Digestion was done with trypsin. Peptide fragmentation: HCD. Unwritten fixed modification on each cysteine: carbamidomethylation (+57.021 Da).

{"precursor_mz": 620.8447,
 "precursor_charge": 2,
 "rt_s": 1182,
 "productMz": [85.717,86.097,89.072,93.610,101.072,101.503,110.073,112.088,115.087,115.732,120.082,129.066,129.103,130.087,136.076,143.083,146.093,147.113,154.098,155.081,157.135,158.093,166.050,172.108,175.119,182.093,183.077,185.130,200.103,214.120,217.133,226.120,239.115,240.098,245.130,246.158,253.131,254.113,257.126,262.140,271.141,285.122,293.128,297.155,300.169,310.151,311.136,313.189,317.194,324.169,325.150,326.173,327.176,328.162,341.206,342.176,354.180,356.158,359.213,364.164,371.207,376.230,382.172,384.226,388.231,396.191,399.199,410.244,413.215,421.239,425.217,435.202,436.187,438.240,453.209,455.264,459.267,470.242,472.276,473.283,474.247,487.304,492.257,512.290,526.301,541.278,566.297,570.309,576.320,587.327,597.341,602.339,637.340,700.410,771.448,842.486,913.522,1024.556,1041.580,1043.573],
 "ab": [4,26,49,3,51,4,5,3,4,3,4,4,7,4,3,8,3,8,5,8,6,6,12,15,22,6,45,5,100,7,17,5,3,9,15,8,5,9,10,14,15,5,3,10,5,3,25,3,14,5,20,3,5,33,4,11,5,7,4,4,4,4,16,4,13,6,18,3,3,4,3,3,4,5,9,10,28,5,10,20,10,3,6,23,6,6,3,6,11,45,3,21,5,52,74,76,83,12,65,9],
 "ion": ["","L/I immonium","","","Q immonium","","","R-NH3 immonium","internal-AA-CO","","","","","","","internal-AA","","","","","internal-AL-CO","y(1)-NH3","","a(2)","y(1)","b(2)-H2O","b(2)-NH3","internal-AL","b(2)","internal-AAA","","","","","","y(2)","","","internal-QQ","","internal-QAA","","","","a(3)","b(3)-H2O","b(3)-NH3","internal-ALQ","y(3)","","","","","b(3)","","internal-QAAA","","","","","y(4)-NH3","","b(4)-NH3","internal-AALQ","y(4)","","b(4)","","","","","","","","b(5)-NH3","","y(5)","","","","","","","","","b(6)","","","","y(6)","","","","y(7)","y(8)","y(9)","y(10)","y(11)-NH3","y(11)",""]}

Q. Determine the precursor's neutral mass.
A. 1239.675 Da, where the mass equals 2 times (m/z − 1.00728).

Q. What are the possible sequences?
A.
* AQQAAALQAAAAR 0.99